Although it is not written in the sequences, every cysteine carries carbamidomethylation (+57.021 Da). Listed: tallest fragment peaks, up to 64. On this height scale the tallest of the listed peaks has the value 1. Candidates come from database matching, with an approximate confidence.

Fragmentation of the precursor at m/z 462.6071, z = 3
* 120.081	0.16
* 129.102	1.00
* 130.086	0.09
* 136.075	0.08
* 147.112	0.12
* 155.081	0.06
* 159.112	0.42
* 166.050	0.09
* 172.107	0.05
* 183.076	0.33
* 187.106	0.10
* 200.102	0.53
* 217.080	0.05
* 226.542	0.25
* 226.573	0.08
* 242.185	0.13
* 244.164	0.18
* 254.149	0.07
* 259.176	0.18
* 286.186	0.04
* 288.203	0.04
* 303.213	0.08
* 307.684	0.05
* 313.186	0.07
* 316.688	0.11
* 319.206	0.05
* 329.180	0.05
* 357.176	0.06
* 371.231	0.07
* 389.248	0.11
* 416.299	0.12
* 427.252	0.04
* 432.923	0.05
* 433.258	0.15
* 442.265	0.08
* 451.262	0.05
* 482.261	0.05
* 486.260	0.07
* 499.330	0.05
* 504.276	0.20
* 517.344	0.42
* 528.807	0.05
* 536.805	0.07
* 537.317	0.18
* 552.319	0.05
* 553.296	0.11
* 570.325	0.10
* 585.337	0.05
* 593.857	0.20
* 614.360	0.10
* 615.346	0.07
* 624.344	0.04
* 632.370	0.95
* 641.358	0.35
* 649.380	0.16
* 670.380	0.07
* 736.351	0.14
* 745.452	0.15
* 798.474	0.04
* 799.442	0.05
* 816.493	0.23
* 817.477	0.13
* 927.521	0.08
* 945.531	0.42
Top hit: AQLKEAIDTIRK [99%]
Calculated mass: 1384.8038 Da
Precursor error: -3.1 ppm
Cleavages seen: 10 of 11
From protein: Enoyl-(Acyl-carrier-protein) reductase II (Ferpe_0889, H9UBV8)
Labelled peaks:
y1-H2O: 129.102
y1-NH3: 130.086
y1: 147.112
a2: 172.107
b2-NH3: 183.076
b2: 200.102
int(DT): 217.080
int(LK): 242.185
y4(2+): 259.176
y2-NH3: 286.186
y2: 303.213
y5-H2O(2+): 307.684
b3: 313.186
y5(2+): 316.688
int(KEA): 329.180
y3: 416.299
int(LKEA): 442.265
y4-H2O: 499.330
y4: 517.344
y9-NH3(2+): 528.807
y9(2+): 537.317
b5-H2O: 552.319
b5-NH3: 553.296
b5: 570.325
y10(2+): 593.857
y5-H2O: 614.360
y5-NH3: 615.346
y5: 632.370
b6: 641.358
y11-NH3(2+): 649.380
y6: 745.452
y7-H2O: 798.474
y7: 816.493
y8-H2O: 927.521
y8: 945.531

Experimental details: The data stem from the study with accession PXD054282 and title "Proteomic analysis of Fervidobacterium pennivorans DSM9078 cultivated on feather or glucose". The sample is from Fervidobacterium pennivorans DSM 9078. Sample conditions: strain: DSM 9078; genome: CP003260. Peptides were produced with trypsin as the protease. Tandem mass spectra were obtained on Orbitrap Exploris 480.